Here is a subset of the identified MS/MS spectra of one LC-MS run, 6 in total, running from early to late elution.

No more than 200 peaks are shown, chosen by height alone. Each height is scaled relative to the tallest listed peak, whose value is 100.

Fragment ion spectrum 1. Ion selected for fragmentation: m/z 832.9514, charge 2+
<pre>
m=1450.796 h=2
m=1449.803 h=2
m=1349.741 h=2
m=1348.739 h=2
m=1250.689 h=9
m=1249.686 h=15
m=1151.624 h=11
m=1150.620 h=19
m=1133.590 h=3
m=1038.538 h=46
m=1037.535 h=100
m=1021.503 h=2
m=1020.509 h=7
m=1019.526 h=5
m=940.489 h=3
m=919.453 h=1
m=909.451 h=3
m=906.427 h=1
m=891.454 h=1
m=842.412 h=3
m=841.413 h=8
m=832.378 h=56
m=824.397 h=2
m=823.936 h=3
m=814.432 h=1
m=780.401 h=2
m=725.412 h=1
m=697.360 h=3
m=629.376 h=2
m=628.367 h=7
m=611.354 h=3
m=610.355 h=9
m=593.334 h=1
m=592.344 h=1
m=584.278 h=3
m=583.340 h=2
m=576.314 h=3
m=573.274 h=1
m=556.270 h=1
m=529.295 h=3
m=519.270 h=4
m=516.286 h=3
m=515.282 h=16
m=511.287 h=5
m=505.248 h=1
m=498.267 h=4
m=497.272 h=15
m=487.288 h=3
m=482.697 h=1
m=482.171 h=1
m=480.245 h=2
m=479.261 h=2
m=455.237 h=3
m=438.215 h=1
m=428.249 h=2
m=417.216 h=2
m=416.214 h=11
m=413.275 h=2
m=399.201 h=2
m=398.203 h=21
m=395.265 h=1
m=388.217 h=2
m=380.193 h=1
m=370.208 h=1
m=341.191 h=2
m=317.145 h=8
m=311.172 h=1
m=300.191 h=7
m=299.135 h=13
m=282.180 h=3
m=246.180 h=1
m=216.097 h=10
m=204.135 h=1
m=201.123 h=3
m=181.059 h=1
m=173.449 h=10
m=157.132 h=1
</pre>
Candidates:
* SQTVVIPVGSIENHGK (99%)
Explained peaks:
mz,ion
204.135,y2
341.191,y3
455.237,y4
584.278,y5
697.360,y6
841.413,y8
940.489,y9
1037.535,y10
519.270,y10^2
1150.620,y11
1249.686,y12
1449.803,y14
216.097,b2
317.145,b3
416.214,b4
515.282,b5
628.367,b6
725.412,b7
824.397,y8-NH3
1019.526,y10-H2O
1020.509,y10-NH3
1133.590,y11-NH3
299.135,b3-H2O
398.203,b4-H2O
497.272,b5-H2O
610.355,b6-H2O
388.217,a4
487.288,a5
823.936,p-H2O^2
201.123,internal-TV
282.180,internal-TVV-H2O
300.191,internal-TVV
413.275,internal-TVVI
428.249,internal-QTVV
417.216,b4 M+1
516.286,b5 M+1
611.354,b6-H2O M+1
629.376,b6 M+1
842.412,y8 M+1
1021.503,y10-NH3 M+1
1038.538,y10 M+1
1151.624,y11 M+1
1250.689,y12 M+1
1450.796,y14 M+1

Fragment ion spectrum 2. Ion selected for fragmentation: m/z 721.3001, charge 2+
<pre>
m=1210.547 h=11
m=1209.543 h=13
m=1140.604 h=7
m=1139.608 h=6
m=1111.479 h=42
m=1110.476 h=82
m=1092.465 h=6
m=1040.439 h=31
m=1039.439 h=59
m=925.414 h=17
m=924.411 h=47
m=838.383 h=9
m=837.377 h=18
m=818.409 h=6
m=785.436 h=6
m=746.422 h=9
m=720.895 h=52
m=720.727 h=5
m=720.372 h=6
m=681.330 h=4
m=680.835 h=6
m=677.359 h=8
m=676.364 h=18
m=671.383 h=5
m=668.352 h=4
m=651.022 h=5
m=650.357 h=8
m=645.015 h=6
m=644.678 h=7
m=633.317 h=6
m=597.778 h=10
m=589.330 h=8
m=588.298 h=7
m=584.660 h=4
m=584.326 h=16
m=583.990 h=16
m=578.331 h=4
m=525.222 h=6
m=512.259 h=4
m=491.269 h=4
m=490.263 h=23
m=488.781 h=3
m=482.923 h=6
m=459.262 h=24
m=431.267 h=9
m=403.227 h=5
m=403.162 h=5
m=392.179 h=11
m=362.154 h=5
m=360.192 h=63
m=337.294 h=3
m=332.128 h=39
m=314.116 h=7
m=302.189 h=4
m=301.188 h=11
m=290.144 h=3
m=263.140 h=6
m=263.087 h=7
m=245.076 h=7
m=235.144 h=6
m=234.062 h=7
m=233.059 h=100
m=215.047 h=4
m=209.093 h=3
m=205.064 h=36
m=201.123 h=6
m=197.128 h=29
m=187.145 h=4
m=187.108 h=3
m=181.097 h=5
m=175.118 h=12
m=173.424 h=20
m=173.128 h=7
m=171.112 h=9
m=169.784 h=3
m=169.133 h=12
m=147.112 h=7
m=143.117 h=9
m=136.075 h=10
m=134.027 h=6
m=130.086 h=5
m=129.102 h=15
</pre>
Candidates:
* C[+58.0055]AVADSC[+58.0055]SVSLDR (90%)
Explained peaks:
mz,ion
175.118,y1
290.144,y2
403.227,y3
490.263,y4
589.330,y5
676.364,y6
837.377,y7
924.411,y8
1039.439,y9
1110.476,y10
1209.543,y11
233.059,b2
332.128,b3
403.162,b4
1092.465,y10-H2O
215.047,b2-H2O
314.116,b3-H2O
134.027,a1
205.064,a2
143.117,internal-AV-CO
171.112,internal-AV
173.128,internal-SL-CO
187.108,internal-SV
201.123,internal-SL
234.062,b2 M+1
491.269,y4 M+1
838.383,y7 M+1
925.414,y8 M+1
1040.439,y9 M+1
1111.479,y10 M+1
1210.547,y11 M+1

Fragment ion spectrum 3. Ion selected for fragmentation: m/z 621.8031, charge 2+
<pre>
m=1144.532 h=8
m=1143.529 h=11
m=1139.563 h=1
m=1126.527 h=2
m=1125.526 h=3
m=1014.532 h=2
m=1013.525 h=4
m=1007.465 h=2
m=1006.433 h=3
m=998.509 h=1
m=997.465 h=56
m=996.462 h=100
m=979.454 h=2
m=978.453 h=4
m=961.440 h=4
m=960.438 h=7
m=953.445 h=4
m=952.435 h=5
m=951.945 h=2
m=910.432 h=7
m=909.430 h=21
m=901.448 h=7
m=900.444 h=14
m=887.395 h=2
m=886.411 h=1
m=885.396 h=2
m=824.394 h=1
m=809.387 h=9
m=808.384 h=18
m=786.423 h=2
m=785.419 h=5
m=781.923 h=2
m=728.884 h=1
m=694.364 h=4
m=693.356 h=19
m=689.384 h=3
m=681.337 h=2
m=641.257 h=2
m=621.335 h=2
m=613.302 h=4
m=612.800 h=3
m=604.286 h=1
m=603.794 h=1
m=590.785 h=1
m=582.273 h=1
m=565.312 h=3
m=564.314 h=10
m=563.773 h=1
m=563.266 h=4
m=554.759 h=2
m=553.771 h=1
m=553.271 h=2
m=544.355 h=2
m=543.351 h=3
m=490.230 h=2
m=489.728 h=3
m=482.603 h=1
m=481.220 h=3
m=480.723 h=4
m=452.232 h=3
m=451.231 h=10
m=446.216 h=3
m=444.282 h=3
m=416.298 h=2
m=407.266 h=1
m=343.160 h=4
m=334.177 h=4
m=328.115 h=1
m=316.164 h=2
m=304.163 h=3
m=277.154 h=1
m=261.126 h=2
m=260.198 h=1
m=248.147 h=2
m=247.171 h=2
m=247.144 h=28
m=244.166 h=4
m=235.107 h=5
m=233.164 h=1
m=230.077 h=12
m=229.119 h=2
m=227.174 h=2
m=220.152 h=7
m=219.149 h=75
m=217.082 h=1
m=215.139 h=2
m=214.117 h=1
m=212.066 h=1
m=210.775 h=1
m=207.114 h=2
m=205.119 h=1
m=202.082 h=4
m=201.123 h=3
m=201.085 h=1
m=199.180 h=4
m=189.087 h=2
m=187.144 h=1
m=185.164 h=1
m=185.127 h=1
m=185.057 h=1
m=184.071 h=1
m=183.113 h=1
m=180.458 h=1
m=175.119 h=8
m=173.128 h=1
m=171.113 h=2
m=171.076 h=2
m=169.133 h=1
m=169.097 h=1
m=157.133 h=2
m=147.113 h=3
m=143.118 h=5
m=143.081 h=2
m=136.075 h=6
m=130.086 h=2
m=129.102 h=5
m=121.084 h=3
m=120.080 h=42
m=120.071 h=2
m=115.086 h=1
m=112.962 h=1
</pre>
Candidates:
* VFSTDEIFER (99%)
Explained peaks:
mz,ion
175.119,y1
304.163,y2
451.231,y3
564.314,y4
693.356,y5
808.384,y6
909.430,y7
996.462,y8
1143.529,y9
247.144,b2
334.177,b3
446.216,y7-H2O^2
978.453,y8-H2O
489.728,y8-H2O^2
1125.526,y9-H2O
563.266,y9-H2O^2
316.164,b3-H2O
219.149,a2
612.800,p-H2O^2
171.076,internal-ST-H2O
189.087,internal-ST
207.114,internal-FS-CO
217.082,internal-TD
235.107,internal-FS
120.080,imm. F
121.084,imm. F M+1
220.152,a2 M+1
248.147,b2 M+1
452.232,y3 M+1
490.230,y8-H2O^2 M+1
563.773,y9-H2O^2 M+1
565.312,y4 M+1
613.302,p-H2O^2 M+1
694.364,y5 M+1
809.387,y6 M+1
910.432,y7 M+1
979.454,y8-H2O M+1
997.465,y8 M+1
1126.527,y9-H2O M+1
1144.532,y9 M+1

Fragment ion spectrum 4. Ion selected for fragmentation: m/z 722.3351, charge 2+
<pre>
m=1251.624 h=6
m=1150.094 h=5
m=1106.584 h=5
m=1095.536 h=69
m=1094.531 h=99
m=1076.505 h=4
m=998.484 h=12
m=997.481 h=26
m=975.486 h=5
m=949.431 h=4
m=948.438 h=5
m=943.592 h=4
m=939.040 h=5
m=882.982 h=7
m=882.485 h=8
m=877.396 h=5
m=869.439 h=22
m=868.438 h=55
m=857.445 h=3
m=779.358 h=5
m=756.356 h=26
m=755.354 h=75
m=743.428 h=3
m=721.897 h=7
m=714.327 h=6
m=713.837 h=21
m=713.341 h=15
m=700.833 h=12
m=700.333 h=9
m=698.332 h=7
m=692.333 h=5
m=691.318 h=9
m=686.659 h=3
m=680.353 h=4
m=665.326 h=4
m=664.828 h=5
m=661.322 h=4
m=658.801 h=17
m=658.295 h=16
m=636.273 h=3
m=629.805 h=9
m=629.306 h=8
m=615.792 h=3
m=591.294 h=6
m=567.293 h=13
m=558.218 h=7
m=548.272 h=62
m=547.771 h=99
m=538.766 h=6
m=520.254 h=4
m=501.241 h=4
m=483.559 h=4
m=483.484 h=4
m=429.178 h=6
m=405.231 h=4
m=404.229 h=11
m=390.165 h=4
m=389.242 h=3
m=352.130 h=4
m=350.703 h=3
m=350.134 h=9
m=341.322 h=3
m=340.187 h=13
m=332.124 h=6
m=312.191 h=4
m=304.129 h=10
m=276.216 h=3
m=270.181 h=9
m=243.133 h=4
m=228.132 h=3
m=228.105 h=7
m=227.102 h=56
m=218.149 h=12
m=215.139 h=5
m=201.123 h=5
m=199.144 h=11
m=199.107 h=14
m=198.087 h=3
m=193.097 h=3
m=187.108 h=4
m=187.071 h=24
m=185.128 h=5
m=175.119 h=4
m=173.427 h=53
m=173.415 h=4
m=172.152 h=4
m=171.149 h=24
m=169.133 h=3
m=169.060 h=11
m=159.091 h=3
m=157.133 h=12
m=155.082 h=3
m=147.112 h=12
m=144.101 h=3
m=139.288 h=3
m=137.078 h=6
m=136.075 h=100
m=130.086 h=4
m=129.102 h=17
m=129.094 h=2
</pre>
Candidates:
* EGYPEIGMYWAK (99%)
Explained peaks:
mz,ion
147.112,y1
218.149,y2
404.229,y3
567.293,y4
698.332,y5
755.354,y6
868.438,y7
997.481,y8
1094.531,y9
547.771,y9^2
629.306,y10^2
187.071,b2
350.134,b3
129.102,y1-H2O
130.086,y1-NH3
201.123,y2-NH3
538.766,y9-H2O^2
169.060,b2-H2O
332.124,b3-H2O
429.178,b4-H2O
558.218,b5-H2O
199.107,internal-PE-CO
215.139,internal-EI-CO
227.102,internal-PE
243.133,internal-EI
340.187,internal-PEI
352.130,internal-GMY
390.165,internal-YPE
136.075,imm. Y
159.091,imm. W
137.078,imm. Y M+1
228.105,internal-PE M+1
405.231,y3 M+1
548.272,y9^2 M+1
629.805,y10^2 M+1
756.356,y6 M+1
869.439,y7 M+1
998.484,y8 M+1
1095.536,y9 M+1

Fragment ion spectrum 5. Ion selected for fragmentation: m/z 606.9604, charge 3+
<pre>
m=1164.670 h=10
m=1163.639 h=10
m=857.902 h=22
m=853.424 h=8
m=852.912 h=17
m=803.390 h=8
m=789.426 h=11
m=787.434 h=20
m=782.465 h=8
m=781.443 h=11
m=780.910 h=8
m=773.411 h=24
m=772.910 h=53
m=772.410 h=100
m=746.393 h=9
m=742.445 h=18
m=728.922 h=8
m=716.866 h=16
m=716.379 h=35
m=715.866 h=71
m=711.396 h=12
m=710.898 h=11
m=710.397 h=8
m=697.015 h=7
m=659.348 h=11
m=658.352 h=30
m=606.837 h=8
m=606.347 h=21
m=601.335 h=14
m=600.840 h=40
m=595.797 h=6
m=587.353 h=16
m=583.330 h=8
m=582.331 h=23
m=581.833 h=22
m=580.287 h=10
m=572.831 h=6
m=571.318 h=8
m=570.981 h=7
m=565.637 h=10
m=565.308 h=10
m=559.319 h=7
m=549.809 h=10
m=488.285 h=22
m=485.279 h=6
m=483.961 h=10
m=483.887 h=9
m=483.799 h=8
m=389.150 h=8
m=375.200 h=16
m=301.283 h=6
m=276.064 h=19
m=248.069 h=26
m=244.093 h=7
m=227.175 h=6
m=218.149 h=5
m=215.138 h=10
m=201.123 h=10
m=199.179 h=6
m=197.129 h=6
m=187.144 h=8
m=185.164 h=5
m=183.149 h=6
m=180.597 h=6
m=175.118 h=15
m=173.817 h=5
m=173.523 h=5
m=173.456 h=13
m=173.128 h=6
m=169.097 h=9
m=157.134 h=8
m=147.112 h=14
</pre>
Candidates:
* NC[+58.0055]LDDGRSIAEVLAER (90%)
Explained peaks:
mz,ion
175.118,y1
375.200,y3
488.285,y4
587.353,y5
787.434,y7
600.840,y11^2
658.352,y12^2
715.866,y13^2
772.410,y14^2
852.912,y15^2
276.064,b2
389.150,b3
485.279,y9-H2O^2
248.069,a2
173.128,internal-SI-CO
201.123,internal-SI
772.910,y14^2 M+1
773.411,y14^2 M+2

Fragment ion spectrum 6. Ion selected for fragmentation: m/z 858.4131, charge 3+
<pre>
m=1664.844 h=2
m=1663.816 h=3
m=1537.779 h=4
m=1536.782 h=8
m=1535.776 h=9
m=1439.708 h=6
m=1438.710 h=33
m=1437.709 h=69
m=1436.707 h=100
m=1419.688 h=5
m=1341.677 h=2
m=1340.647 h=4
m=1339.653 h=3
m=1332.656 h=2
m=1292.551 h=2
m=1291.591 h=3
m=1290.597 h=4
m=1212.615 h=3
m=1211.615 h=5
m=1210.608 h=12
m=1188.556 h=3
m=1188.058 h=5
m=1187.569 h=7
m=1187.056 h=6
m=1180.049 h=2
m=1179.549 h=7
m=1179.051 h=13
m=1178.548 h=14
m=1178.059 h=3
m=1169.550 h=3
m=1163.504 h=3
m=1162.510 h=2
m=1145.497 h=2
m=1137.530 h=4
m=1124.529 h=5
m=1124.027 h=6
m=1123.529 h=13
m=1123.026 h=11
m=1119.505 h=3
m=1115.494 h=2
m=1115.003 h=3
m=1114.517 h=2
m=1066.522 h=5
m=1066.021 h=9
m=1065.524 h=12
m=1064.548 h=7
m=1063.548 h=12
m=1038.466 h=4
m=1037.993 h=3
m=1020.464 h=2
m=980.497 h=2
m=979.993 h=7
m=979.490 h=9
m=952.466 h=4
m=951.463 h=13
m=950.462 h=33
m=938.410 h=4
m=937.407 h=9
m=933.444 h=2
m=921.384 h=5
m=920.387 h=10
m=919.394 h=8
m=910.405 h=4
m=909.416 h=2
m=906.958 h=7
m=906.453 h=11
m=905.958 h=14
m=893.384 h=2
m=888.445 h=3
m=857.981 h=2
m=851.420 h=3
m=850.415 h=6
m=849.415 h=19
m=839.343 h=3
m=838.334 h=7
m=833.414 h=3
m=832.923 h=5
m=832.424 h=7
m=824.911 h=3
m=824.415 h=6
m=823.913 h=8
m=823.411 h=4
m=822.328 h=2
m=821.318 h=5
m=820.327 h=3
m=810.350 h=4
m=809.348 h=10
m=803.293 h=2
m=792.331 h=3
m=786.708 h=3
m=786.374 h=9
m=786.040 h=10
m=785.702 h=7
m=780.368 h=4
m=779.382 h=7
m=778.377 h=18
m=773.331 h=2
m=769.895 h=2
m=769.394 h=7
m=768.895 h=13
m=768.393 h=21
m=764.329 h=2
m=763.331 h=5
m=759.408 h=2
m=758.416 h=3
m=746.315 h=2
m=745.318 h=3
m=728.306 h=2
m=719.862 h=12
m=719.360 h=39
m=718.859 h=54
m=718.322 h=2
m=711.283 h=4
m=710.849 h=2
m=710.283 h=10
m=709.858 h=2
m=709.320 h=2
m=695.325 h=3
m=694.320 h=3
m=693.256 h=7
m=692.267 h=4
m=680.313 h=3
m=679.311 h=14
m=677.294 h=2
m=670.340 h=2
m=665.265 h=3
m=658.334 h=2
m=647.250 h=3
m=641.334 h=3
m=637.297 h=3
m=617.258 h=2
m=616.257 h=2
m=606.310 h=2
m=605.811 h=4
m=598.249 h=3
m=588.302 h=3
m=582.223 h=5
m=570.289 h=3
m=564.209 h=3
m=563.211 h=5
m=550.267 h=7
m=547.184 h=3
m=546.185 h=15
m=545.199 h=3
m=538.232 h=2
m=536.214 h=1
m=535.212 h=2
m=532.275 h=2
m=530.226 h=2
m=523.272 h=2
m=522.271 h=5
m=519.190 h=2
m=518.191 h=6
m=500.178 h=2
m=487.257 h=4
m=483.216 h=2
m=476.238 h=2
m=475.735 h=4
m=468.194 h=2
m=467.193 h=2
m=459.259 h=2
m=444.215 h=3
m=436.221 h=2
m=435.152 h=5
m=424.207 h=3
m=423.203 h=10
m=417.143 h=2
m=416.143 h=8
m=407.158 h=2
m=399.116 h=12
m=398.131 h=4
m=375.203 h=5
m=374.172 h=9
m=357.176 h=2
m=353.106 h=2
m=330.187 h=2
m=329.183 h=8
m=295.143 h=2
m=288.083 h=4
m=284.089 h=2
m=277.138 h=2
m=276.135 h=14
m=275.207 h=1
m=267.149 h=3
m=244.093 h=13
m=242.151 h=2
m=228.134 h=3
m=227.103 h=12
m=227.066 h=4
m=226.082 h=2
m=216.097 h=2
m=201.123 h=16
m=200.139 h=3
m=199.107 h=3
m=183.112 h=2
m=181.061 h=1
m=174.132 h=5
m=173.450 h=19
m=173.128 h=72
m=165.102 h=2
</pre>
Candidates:
* SIQDGDFFQVPEFLTAVENC[+58.0055]KK (90%)
Explained peaks:
mz,ion
275.207,y2
436.221,y3
550.267,y4
679.311,y5
778.377,y6
849.415,y7
950.462,y8
475.735,y8^2
1063.548,y9
532.275,y9^2
1210.608,y10
605.811,y10^2
1339.653,y11
670.340,y11^2
1436.707,y12
718.859,y12^2
1535.776,y13
768.393,y13^2
1663.816,y14
832.424,y14^2
905.958,y15^2
979.490,y16^2
1065.524,y18^2
1123.026,y19^2
1187.056,y20^2
201.123,b2
329.183,b3
444.215,b4
616.257,b6
763.331,b7
910.405,b8
1038.466,b9
1137.530,b10
933.444,y8-NH3
1419.688,y12-NH3
709.858,y12-H2O^2
823.411,y14-H2O^2
823.913,y14-NH3^2
1114.517,y19-NH3^2
1178.059,y20-H2O^2
1178.548,y20-NH3^2
183.112,b2-H2O
483.216,b5-H2O
598.249,b6-H2O
745.318,b7-H2O
1119.505,b10-H2O
173.128,a2
199.107,internal-PE-CO
200.139,internal-QV-CO
216.097,internal-QD-CO
227.103,internal-PE
228.134,internal-QV
242.151,internal-IQ
244.093,internal-QD
267.149,internal-FF-CO
276.135,internal-FQ
288.083,internal-DGD
295.143,internal-FF
357.176,internal-IQD
374.172,internal-PEF
375.203,internal-FQV
416.143,internal-QDGD
423.203,internal-FFQ
435.152,internal-DGDF
467.193,internal-GDFF
487.257,internal-PEFL
522.271,internal-FFQV
538.232,internal-DFFQ
588.302,internal-PEFLT
174.132,a2 M+1
277.138,internal-FQ M+1
330.187,b3 M+1
417.143,internal-QDGD M+1
424.207,internal-FFQ M+1
476.238,y8^2 M+1
523.272,internal-FFQV M+1
606.310,y10^2 M+1
680.313,y5 M+1
719.360,y12^2 M+1
719.862,y12^2 M+2
746.315,b7-H2O M+1
764.329,b7 M+1
768.895,y13^2 M+1
769.394,y13^2 M+2
769.895,y13^2 M+3
779.382,y6 M+1
824.415,y14-NH3^2 M+1
824.911,y14-NH3^2 M+2
832.923,y14^2 M+1
850.415,y7 M+1
851.420,y7 M+2
906.453,y15^2 M+1
906.958,y15^2 M+2
951.463,y8 M+1
952.466,y8 M+2
979.993,y16^2 M+1
980.497,y16^2 M+2
1064.548,y9 M+1
1066.021,y18^2 M+1
1066.522,y18^2 M+2
1123.529,y19^2 M+1
1124.027,y19^2 M+2
1124.529,y19^2 M+3
1179.051,y20-NH3^2 M+1
1179.549,y20-NH3^2 M+2
1180.049,y20-NH3^2 M+3
1211.615,y10 M+1
1212.615,y10 M+2
1340.647,y11 M+1
1437.709,y12 M+1
1438.710,y12 M+2
1439.708,y12 M+3
1536.782,y13 M+1
1537.779,y13 M+2

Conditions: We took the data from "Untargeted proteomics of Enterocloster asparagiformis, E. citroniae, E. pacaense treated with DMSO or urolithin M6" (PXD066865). Proteins were cut into peptides with trypsin. The peptides were measured on Orbitrap Fusion.